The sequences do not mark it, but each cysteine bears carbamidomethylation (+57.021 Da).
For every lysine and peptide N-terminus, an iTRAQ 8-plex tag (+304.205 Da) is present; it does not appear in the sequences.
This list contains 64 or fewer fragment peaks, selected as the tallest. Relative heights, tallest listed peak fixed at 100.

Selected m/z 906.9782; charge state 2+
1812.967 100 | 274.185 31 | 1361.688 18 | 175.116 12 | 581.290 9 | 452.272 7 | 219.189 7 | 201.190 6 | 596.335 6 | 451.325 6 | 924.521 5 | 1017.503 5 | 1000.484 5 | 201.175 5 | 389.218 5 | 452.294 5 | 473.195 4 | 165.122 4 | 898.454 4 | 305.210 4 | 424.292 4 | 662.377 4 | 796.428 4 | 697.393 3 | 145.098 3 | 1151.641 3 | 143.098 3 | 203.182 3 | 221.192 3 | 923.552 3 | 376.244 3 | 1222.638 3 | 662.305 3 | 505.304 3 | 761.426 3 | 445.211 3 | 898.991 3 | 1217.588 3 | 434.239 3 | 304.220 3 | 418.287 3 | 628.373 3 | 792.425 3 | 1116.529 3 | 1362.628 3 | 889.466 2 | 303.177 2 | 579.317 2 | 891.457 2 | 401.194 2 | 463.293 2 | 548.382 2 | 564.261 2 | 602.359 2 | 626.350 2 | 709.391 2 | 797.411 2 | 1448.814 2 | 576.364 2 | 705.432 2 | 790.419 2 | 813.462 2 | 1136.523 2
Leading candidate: FGSTVQQVASDDVR
Reliability: 99%
Calculated mass: 1811.9320 Da
Matched intensity: 29%
Backbone bonds with an ion: 9 of 13
Fragment matches: [(175.116, "y1+"), (274.185, "y2+"), (389.218, "y3+"), (424.292, "a1+"), (596.335, "b3+"), (662.305, "y6+"), (697.393, "b4+"), (898.454, "parent-NH3++"), (924.521, "b6+"), (1000.484, "y9-NH3+"), (1017.503, "y9+"), (1151.641, "b8+"), (1361.688, "y13+")]

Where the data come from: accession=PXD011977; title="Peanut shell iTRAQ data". Sample organism: Arachis hypogaea. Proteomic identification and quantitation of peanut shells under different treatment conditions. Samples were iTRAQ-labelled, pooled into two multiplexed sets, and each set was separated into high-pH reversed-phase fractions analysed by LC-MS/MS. Recorded for this sample: run type: fraction series; material: shell; extract: high-pH reversed-phase peptide fraction; itraq channels: mixed treatment conditions. The digesting enzyme was trypsin. The instrument was TripleTOF 5600.